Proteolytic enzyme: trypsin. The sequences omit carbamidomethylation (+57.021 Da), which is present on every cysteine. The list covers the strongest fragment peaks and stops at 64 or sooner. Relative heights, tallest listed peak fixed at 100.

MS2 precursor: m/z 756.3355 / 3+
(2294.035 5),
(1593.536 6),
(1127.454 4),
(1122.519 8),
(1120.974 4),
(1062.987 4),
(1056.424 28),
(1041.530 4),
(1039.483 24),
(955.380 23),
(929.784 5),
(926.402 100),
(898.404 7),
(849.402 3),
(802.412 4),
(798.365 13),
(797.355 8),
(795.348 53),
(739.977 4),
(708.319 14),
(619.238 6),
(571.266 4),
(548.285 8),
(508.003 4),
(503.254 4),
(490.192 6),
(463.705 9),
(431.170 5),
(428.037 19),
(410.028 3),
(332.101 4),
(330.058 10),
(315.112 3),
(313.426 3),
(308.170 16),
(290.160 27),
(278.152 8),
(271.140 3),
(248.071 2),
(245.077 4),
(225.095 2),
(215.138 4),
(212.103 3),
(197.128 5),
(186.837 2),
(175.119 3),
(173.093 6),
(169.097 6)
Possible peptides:
- GIHPNYDEITATCSCGNVMK, probability 99%
Molecular formula: C93H147N27O33S3 | Precursor error: +1.3 ppm | Share of listed intensity explained: 77% | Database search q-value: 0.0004 | Precursor neutral mass: 2265.985 Da | Order taken from the database: G1-H3, P4-D7, G16-V18, M19-K20
Peak identities:
y2 +MK 278.152
y5 +GNV 548.285
y6 +C 708.319
y7 +S 795.348
y8 +C 955.380
y9 +T 1056.424
y10 +A 1127.454
b3 +GIH 308.170
b7 797.355
b8 +E 926.402
b8++ 463.705
b9 +I 1039.483
b3-H2O 290.160
b10-H2O 1122.519
a8 898.404
internal TA 173.093
internal IT-H2O 197.128
internal PN 212.103
internal IT 215.138
internal DE 245.077
internal CS 248.071
internal GNV 271.140
internal CGN 332.101
internal CGNV 431.170
internal PNYD 490.192
internal PNYDE 619.238